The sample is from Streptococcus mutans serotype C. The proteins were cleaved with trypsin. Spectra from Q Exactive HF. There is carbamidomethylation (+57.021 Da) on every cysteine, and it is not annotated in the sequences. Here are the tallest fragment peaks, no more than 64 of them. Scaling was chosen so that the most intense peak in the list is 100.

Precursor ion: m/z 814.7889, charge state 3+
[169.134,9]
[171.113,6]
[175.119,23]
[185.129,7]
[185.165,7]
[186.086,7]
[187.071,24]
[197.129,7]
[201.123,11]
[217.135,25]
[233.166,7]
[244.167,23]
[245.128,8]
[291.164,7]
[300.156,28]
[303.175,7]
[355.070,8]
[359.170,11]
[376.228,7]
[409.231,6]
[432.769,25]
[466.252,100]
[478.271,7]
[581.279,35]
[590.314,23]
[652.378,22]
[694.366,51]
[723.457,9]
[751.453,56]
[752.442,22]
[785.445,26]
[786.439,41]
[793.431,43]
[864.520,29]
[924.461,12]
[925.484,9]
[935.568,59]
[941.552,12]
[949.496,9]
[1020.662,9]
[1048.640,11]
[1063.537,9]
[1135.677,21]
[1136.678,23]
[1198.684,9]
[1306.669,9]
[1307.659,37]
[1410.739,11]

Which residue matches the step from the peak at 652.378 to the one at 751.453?
The residue mass of valine (V) is 99.068, which matches the gap of 99.075.

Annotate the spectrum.
y(3) = 291.16; y(6) = 590.31; y(8) = 786.44; y(9) = 949.50; y(10) = 1063.54; y(12) = 1307.66; b(6) = 652.38; b(7) = 751.45; b(7)(2+) = 376.23; b(8) = 864.52; b(8)(2+) = 432.77; b(9) = 935.57; b(10) = 1048.64; b(11) = 1135.68; y(9)-H2O(2+) = 466.25; a(10) = 1020.66; int. PV-CO = 169.13; int. GL = 171.11; int. LA = 185.13; int. PV = 197.13; int. IS = 201.12; int. PF-CO = 217.14; int. PF = 245.13; int. N[+0.9840]LA = 300.16; int. PFN = 359.17; b(11)+i = 1136.68

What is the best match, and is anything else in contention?
- REPVGLVLAISPFNYPVN[+0.9840]LAGSK | 0.95

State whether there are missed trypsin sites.
Yes; the enzyme missed 1, after R1.